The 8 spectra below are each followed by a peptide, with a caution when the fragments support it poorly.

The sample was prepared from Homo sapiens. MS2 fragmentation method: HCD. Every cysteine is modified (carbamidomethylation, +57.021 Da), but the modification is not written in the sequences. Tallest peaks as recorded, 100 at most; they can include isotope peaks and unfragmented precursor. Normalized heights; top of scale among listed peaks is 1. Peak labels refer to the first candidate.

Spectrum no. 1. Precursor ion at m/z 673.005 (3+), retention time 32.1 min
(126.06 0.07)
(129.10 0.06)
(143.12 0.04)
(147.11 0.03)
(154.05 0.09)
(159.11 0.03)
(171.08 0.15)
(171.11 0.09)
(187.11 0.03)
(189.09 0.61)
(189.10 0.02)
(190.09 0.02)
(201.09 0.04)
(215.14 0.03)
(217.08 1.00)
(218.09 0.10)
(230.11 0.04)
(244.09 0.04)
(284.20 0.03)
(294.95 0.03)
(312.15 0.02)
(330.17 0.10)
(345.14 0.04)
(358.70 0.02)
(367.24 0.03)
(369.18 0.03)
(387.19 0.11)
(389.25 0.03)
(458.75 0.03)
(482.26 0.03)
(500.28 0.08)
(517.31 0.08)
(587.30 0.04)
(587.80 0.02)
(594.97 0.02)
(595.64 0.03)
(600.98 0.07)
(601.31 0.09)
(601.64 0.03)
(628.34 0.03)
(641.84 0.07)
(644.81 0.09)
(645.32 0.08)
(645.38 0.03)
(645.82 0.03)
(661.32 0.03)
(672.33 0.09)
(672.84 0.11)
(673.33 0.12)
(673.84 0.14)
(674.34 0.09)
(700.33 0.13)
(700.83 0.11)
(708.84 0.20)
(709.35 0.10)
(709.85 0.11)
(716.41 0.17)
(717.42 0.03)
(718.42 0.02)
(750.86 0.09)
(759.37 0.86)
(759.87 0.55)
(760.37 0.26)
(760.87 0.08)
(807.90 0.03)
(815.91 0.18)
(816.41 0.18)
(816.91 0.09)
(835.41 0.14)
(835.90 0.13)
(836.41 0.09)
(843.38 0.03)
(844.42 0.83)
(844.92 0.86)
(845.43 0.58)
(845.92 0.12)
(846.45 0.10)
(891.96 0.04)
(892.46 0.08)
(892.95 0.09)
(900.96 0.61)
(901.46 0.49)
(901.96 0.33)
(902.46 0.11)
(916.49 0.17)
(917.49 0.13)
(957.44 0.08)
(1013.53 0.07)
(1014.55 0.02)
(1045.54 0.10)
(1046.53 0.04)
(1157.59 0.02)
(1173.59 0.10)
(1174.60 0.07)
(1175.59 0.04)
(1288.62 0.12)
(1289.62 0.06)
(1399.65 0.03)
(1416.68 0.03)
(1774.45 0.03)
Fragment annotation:
- 147.11: y1 +K
- 389.25: y3 +NK
- 517.31: y4 +Q
- 645.38: y5 +Q
- 716.41: y6 +A
- 916.49: y8 +AE
- 458.75: y8 2+
- 1045.54: y9 +E
- 1173.59: y10 +Q
- 587.30: y10 2+
- 1288.62: y11 +D
- 644.81: y11 2+
- 1416.68: y12 +Q
- 708.84: y12 2+
- 759.37: y13 2+ +T
- 815.91: y14 2+ +L
- 900.96: y16 2+ +LG
- 600.98: y16 3+
- 217.08: b2 +SE
- 330.17: b3 +L
- 387.19: b4 +G
- 129.10: y1-H2O
- 500.28: y4-NH3
- 628.34: y5-NH3
- 1399.65: y12-NH3
- 700.33: y12-NH3 2+
- 750.86: y13-NH3 2+
- 835.41: y15-H2O 2+
- 835.90: y15-NH3 2+
- 891.96: y16-H2O 2+
- 312.15: b3-H2O
- 369.18: b4-H2O
- 482.26: b5-H2O
- 189.09: a2
- 143.12: internal-LG-CO
- 171.11: internal-LG
- 201.09: internal-EA
- 215.14: internal-LT
- 230.11: internal-TQ
- 244.09: internal-QD
- 284.20: internal-LGL
- 345.14: internal-TQD
- 190.09: a2 isotope
- 218.09: b2 isotope
- 587.80: y10 2+ isotope
- 601.31: y16 3+ isotope
- 601.64: y16 3+ 2nd isotope
- 645.32: y11 2+ isotope
- 645.82: y11 2+ 2nd isotope
- 700.83: y12-NH3 2+ isotope
- 709.35: y12 2+ isotope
- 709.85: y12 2+ 2nd isotope
- 717.42: y6 isotope
- 718.42: y6 2nd isotope
- 759.87: y13 2+ isotope
- 760.37: y13 2+ 2nd isotope
- 760.87: y13 2+ 3rd isotope
- 816.41: y14 2+ isotope
- 816.91: y14 2+ 2nd isotope
- 901.46: y16 2+ isotope
- 901.96: y16 2+ 2nd isotope
- 902.46: y16 2+ 3rd isotope
- 917.49: y8 isotope
- 1046.53: y9 isotope
- 1174.60: y10 isotope
- 1289.62: y11 isotope
Putative IDs:
* SELGLTQDQEAEAQQNKK, secure, 99%
Modifications: none
Formula: C82H137N25O34
Share of listed intensity explained: 68%
Observed mass: 2015.993 Da

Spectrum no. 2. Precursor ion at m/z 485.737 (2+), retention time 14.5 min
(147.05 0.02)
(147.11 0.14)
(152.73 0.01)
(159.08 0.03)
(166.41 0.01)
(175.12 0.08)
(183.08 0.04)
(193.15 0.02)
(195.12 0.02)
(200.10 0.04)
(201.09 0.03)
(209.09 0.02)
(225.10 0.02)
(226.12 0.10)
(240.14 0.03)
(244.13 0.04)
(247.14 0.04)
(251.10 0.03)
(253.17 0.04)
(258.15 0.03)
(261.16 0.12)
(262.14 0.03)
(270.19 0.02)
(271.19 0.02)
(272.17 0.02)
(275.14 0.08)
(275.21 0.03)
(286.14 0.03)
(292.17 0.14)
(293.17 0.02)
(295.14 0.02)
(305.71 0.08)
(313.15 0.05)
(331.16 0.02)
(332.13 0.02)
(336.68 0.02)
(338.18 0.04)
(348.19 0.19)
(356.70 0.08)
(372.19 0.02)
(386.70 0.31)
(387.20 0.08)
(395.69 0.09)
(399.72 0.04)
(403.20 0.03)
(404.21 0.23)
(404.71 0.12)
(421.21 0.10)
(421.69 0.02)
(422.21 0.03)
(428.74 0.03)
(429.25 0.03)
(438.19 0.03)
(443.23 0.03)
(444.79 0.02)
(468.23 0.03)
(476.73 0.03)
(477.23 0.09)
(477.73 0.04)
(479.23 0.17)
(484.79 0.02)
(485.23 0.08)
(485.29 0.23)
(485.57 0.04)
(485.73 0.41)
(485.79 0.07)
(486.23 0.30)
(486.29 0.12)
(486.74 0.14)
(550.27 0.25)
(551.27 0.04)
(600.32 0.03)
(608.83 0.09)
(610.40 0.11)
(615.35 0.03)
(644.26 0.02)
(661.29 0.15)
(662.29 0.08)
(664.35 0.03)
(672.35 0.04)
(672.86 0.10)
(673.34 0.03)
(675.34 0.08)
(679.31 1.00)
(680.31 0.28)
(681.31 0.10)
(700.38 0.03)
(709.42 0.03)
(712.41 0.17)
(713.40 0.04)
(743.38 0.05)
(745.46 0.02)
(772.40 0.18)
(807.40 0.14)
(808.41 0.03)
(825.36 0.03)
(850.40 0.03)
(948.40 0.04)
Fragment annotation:
- 147.11: y1 +K
- 261.16: y2 +N
- 348.19: y3 +S
- 479.23: y4 +M
- 550.27: y5 +A
- 679.31: y6 +E
- 807.40: y7 +K
- 404.21: y7 2+
- 292.17: b2 +YK
- 421.21: b3 +E
- 244.13: y2-NH3
- 331.16: y3-NH3
- 661.29: y6-H2O
- 395.69: y7-NH3 2+
- 275.14: b2-NH3
- 403.20: b3-H2O
- 476.73: prec-H2O 2+
- 485.73: prec 2+
- 183.08: internal-EA-H2O
- 201.09: internal-EA
- 240.14: internal-KE-H2O
- 258.15: internal-KE
- 293.17: b2 isotope
- 404.71: y7 2+ isotope
- 422.21: b3 isotope
- 551.27: y5 isotope
- 662.29: y6-H2O isotope
- 680.31: y6 isotope
- 681.31: y6 2nd isotope
- 808.41: y7 isotope
Putative IDs:
* YKEAMSNK, secure, 99%
Modifications: none
Formula: C41H67N11O14S
Share of listed intensity explained: 52%
Observed mass: 969.459 Da

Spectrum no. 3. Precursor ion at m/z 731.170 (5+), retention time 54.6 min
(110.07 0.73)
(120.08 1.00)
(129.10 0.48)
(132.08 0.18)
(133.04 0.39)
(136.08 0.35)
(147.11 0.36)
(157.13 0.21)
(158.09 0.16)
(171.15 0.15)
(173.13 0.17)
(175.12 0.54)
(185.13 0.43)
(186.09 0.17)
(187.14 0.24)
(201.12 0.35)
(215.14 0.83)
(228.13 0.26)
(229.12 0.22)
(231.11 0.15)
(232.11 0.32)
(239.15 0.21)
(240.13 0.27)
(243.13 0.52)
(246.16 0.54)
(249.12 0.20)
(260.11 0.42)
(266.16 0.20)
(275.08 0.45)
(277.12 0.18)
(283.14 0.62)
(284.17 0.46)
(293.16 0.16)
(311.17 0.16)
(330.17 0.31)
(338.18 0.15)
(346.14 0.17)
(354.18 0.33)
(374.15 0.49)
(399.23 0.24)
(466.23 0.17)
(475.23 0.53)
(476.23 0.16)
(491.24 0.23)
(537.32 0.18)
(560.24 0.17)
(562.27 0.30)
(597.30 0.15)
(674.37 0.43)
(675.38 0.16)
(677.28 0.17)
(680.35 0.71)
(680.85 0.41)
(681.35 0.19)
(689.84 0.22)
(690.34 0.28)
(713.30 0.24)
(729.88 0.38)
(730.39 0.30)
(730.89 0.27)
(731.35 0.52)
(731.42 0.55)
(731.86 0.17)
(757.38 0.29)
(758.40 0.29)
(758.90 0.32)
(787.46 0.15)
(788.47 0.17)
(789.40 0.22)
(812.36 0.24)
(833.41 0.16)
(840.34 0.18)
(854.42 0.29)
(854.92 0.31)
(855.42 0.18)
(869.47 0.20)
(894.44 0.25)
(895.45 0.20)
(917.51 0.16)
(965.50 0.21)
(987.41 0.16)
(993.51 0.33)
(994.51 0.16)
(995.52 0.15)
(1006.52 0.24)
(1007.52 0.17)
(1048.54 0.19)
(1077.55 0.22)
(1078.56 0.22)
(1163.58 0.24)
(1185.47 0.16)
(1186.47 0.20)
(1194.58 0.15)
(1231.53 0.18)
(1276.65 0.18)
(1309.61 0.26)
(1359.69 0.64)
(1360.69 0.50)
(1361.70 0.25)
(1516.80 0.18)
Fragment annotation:
- 147.11: y1 +K
- 284.17: y2 +H
- 869.47: y7
- 1006.52: y8 +H
- 1077.55: y9 +A
- 1359.69: y12 +PGQ
- 680.35: y12 2+
- 399.23: b3 +RIE
- 757.38: b7
- 894.44: b8 +H
- 993.51: b9 +V
- 597.30: b11 2+ +AE
- 689.84: b13 2+ +GQ
- 854.42: b16 2+ +TLD
- 129.10: y1-H2O
- 266.16: y2-H2O
- 240.13: b4-NH3 2+
- 283.14: internal-PGQ
- 330.17: internal-TLD
- 354.18: internal-PGQA
- 374.15: internal-NCV
- 491.24: internal-PGQAH
- 562.27: internal-PGQAHA
- 110.07: imm(H)
- 133.04: imm(C(cam))
- 680.85: y12 2+ isotope
- 681.35: y12 2+ 2nd isotope
- 690.34: b13 2+ isotope
- 854.92: b16 2+ isotope
- 855.42: b16 2+ 2nd isotope
- 895.45: b8 isotope
- 994.51: b9 isotope
- 995.52: b9 2nd isotope
- 1007.52: y8 isotope
- 1078.56: y9 isotope
- 1360.69: y12 isotope
- 1361.70: y12 2nd isotope
Putative IDs:
* RIEPSSSHVAEGQTLDLNCVVPGQAHAQVTWHK, secure, 99%
Modifications: only the fixed ones
Formula: C157H247N49O50S
Share of listed intensity explained: 41%
Observed mass: 3650.814 Da

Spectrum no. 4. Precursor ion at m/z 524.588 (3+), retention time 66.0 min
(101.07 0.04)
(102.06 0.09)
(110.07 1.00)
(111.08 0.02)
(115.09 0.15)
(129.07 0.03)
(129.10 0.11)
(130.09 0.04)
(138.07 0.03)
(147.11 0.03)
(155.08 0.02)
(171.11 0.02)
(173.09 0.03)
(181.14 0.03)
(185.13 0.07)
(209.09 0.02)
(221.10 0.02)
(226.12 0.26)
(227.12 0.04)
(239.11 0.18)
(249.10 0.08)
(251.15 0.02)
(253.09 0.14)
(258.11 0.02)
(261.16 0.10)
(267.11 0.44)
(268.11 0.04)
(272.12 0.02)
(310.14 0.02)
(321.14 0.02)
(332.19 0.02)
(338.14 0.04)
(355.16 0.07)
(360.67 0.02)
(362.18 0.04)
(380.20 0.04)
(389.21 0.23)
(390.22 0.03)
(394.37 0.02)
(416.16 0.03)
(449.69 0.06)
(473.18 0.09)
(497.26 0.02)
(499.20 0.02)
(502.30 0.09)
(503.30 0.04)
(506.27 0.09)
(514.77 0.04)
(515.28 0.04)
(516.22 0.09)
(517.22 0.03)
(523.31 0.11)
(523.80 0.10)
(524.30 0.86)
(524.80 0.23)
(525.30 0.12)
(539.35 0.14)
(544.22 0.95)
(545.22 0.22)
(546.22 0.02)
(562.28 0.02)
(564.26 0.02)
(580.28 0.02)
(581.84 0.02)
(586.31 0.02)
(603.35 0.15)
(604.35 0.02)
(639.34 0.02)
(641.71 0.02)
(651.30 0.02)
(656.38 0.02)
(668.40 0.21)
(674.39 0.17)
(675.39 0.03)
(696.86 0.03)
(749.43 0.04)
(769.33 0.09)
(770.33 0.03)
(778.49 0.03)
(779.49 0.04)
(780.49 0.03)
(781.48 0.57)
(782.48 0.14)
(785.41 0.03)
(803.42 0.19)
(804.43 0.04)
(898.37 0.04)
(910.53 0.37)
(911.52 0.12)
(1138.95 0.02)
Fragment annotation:
- 147.11: y1 +K
- 261.16: y2 +N
- 332.19: y3 +A
- 389.21: y4 +G
- 502.30: y5 +L
- 603.35: y6 +T
- 674.39: y7 +A
- 803.42: y8 +E
- 514.77: y10 2+ +PQ
- 253.09: b2 +HD
- 416.16: b3 +Y
- 473.18: b4 +G
- 544.22: b5 +A
- 321.14: b6 2+ +P
- 769.33: b7 +Q
- 898.37: b8 +E
- 449.69: b8 2+
- 129.10: y1-H2O
- 130.09: y1-NH3
- 586.31: y6-NH3
- 656.38: y7-H2O
- 785.41: y8-H2O
- 516.22: a5
- 129.07: internal-GA
- 155.08: internal-AT-H2O
- 171.11: internal-LG
- 173.09: internal-AT
- 226.12: internal-PQ
- 258.11: internal-QE
- 355.16: internal-PQE
- 101.07: imm(Q)
- 102.06: imm(E)
- 110.07: imm(H)
- 111.08: imm(H) isotope
- 227.12: internal-PQ isotope
- 390.22: y4 isotope
- 503.30: y5 isotope
- 517.22: a5 isotope
- 545.22: b5 isotope
- 546.22: b5 2nd isotope
- 675.39: y7 isotope
- 770.33: b7 isotope
- 804.43: y8 isotope
Putative IDs:
* HDYGAPQEATLGANK, secure, 99%
Modifications: none
Formula: C67H102N20O24
Share of listed intensity explained: 50%
Observed mass: 1570.742 Da

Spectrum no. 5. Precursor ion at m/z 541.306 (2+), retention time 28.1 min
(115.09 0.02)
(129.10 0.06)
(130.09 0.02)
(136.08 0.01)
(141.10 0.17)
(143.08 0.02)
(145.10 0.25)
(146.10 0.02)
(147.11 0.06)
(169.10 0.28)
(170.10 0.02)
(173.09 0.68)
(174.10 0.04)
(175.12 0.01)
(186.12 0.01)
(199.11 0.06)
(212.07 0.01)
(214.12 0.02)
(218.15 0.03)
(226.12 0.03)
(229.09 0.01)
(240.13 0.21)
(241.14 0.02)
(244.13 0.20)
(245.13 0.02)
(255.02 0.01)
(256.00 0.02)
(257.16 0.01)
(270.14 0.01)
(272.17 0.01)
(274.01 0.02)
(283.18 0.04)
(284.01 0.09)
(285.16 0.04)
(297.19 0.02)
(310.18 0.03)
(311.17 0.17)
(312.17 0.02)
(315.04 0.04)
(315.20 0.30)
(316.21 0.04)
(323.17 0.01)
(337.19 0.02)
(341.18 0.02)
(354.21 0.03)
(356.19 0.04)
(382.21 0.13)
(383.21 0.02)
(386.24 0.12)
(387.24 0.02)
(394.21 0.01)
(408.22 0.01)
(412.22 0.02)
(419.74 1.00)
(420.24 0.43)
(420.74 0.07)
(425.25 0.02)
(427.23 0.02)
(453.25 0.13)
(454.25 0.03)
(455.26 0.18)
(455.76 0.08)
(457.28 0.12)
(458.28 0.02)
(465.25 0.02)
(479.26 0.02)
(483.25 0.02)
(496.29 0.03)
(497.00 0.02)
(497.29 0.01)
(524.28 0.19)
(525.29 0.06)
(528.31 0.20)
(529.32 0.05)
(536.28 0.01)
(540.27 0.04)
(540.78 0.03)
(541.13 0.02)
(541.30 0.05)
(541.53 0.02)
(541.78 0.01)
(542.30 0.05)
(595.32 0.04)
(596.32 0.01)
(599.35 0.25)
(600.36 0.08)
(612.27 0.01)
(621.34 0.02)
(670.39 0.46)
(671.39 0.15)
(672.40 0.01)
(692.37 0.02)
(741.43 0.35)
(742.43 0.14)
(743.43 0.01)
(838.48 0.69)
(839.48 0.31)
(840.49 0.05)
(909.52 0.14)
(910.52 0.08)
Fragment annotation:
- 147.11: y1 +K
- 218.15: y2 +A
- 315.20: y3 +P
- 386.24: y4 +A
- 129.10: y1-H2O
- 130.09: y1-NH3
- 297.19: y3-H2O
- 316.21: y3 isotope
- 387.24: y4 isotope
Putative IDs:
* (carb)-Q(deam)APVKQAPAK, uncertain, 50%
* (carb)-QAPVKQ(deam)APAK, outside chance, 25%
* (carb)-QAPVKQAPAK picked at isotope +1, outside chance, 10%
Observed mass: 1080.597 Da

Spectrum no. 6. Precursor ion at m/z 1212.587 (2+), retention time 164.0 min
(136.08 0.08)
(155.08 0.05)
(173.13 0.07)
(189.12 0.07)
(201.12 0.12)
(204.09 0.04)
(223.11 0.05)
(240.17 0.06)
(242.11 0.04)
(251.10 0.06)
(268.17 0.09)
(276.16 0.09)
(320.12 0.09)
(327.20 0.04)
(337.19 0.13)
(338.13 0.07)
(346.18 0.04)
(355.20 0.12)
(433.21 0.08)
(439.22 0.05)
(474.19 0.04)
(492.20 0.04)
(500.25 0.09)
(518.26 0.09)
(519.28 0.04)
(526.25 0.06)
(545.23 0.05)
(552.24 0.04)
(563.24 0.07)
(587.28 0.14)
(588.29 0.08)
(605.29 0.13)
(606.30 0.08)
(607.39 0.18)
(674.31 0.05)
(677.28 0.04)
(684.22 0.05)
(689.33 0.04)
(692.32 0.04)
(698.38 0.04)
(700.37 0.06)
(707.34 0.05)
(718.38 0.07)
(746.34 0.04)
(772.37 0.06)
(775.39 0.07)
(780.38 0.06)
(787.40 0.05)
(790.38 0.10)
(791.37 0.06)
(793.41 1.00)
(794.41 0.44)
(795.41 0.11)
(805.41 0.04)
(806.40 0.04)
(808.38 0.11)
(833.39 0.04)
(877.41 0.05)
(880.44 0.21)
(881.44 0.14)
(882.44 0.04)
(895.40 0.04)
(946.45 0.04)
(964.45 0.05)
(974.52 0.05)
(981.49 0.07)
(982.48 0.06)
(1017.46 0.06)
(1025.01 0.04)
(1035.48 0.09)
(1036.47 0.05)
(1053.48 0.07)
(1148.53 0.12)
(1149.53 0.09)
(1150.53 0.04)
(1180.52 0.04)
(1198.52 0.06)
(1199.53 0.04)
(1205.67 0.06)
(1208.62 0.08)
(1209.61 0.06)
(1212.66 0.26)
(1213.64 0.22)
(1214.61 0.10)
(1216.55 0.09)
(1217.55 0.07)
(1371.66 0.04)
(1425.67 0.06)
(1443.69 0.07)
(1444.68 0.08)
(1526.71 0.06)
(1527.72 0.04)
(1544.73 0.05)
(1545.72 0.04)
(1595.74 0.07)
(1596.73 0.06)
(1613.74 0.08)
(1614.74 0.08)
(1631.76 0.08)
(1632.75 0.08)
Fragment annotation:
- 189.12: y2 +LG
- 276.16: y3 +S
- 439.22: y4 +Y
- 526.25: y5 +S
- 793.41: y8 +PGL
- 880.44: y9 +S
- 981.49: y10 +T
- 1208.62: y13 +GGL
- 808.38: b9
- 1053.48: b12 +SSA
- 1216.55: b13 +Y
- 1443.69: b16 +GGL
- 1544.73: b17 +T
- 1631.76: b18 +S
- 775.39: y8-H2O
- 492.20: b5-H2O
- 563.24: b6-H2O
- 790.38: b9-H2O
- 877.41: b10-H2O
- 964.45: b11-H2O
- 1035.48: b12-H2O
- 1425.67: b16-H2O
- 1526.71: b17-H2O
- 1613.74: b18-H2O
- 780.38: a9
- 155.08: internal-PG
- 173.13: internal-LS-CO
- 201.12: internal-LS
- 223.11: internal-SY-CO
- 242.11: internal-SPG
- 251.10: internal-SY
- 268.17: internal-PGL
- 320.12: internal-SYS-H2O
- 338.13: internal-SYS
- 355.20: internal-SPGL
- 518.26: internal-PGLSY
- 605.29: internal-PGLSYS
- 136.08: imm(Y)
- 606.30: internal-PGLSYS isotope
- 794.41: y8 isotope
- 795.41: y8 2nd isotope
- 881.44: y9 isotope
- 882.44: y9 2nd isotope
- 1209.61: y13 isotope
- 1217.55: b13 isotope
- 1444.68: b16 isotope
- 1614.74: b18-H2O isotope
- 1632.75: b18 isotope
Putative IDs:
* TTSGYAGGLSSAYGGLTSPGLSYSLG, secure, 99%
Modifications: none
Formula: C106H162N26O39
Share of listed intensity explained: 60%
Observed mass: 2423.159 Da

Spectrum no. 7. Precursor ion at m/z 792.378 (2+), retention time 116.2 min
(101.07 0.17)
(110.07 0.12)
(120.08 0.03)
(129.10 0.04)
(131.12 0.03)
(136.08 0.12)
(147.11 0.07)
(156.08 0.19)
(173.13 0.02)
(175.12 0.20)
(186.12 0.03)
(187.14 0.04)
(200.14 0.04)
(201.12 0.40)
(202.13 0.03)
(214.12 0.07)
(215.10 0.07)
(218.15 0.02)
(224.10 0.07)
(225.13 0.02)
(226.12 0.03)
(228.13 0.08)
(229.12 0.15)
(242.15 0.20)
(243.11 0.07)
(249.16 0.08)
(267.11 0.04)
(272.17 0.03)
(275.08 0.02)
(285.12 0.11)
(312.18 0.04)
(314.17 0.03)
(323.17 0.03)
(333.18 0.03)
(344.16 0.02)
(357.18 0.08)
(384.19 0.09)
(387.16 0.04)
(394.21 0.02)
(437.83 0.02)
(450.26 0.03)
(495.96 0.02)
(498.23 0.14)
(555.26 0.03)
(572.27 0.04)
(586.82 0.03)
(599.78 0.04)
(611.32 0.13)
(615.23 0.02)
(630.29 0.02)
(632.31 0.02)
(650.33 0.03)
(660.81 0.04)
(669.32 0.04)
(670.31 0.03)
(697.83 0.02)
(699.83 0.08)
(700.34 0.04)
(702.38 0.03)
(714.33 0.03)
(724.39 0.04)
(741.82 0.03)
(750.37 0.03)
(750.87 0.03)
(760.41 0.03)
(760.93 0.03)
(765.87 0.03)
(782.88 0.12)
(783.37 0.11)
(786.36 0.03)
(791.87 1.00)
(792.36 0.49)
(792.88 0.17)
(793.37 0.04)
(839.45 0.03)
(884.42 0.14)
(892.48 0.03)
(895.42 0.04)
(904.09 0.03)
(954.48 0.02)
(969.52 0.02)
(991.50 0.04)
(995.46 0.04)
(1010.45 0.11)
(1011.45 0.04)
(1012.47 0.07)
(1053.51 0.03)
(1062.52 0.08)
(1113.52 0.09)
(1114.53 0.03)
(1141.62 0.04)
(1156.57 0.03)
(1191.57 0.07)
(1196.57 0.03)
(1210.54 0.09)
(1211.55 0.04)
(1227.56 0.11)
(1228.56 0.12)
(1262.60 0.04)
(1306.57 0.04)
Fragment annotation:
- 156.08: y1 +H
- 285.12: y2 +E
- 384.19: y3 +V
- 498.23: y4 +N
- 611.32: y5 +L
- 724.39: y6 +L
- 884.42: y7 +C
- 1012.47: y8 +Q
- 1113.52: y9 +T
- 1227.56: y10 +N
- 229.12: b2 +DI
- 357.18: b3 +Q
- 572.27: b5 +NT
- 267.11: y2-H2O
- 995.46: y8-NH3
- 1210.54: y10-NH3
- 669.32: y11-H2O 2+
- 201.12: a2
- 783.37: prec-H2O 2+
- 101.07: imm(Q)
- 110.07: imm(H)
- 202.13: a2 isotope
- 1114.53: y9 isotope
- 1228.56: y10 isotope
Putative IDs:
* DIQNTQCLLNVEH, secure, 99%
Modifications: only the fixed ones
Formula: C65H106N20O24S
Share of listed intensity explained: 34%
Observed mass: 1582.741 Da

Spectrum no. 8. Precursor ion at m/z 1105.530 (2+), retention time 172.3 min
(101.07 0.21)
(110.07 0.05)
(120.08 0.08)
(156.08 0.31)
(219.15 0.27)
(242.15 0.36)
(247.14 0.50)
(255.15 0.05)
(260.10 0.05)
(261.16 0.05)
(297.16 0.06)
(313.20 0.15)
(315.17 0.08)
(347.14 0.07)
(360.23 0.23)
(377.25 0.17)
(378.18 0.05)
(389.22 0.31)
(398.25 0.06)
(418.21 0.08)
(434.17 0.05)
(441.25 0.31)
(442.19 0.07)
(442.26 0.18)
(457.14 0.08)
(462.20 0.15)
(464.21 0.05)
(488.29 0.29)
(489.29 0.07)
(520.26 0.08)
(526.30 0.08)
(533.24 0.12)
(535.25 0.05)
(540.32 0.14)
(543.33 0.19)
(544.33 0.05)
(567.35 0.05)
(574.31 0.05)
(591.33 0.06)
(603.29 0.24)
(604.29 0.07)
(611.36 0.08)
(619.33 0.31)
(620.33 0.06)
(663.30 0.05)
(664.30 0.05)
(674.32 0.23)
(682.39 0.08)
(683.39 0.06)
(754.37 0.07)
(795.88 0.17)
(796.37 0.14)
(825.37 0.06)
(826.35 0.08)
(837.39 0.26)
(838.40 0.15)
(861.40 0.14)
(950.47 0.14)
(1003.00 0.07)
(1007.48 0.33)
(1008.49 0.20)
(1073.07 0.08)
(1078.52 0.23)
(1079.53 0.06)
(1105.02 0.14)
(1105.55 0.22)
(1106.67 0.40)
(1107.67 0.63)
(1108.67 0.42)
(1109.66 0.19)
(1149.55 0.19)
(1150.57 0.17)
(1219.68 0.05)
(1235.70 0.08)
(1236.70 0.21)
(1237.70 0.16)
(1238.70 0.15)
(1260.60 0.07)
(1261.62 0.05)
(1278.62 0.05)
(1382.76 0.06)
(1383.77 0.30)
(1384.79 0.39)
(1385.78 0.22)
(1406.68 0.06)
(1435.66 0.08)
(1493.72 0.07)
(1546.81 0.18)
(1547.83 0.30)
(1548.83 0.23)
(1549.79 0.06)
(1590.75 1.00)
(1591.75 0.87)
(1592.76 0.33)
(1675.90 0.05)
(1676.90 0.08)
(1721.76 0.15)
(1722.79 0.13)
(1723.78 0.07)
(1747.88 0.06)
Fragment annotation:
- 156.08: y1 +H
- 255.15: y2 +V
- 418.21: y3 +Y
- 603.29: y5 +GQ
- 674.32: y6 +A
- 837.39: y7 +Y
- 950.47: y8 +L
- 1007.48: y9 +G
- 1078.52: y10 +A
- 1149.55: y11 +A
- 1406.68: y13 +EQ
- 1493.72: y14 +S
- 1590.75: y15 +P
- 795.88: y15 2+
- 1721.76: y16 +M
- 861.40: y16 2+
- 247.14: b2 +VF
- 360.23: b3 +L
- 488.29: b4 +Q
- 619.33: b5 +M
- 1260.60: y12-NH3
- 219.15: a2
- 591.33: a5
- 242.15: internal-LQ
- 260.10: internal-QM
- 261.16: internal-FL
- 389.22: internal-FLQ
- 442.19: internal-PSEQ
- 520.26: internal-FLQM
- 101.07: imm(Q)
- 110.07: imm(H)
- 120.08: imm(F)
- 489.29: b4 isotope
- 604.29: y5 isotope
- 620.33: b5 isotope
- 796.37: y15 2+ isotope
- 838.40: y7 isotope
- 1591.75: y15 isotope
- 1592.76: y15 2nd isotope
Putative IDs:
* VFLQMPSEQAAGLYAGQYVH picked at isotope +1, probable, 90%
Modifications: none
Formula: C101H149N25O29S
Share of listed intensity explained: 50%
Observed mass: 2209.045 Da (M+1 peak)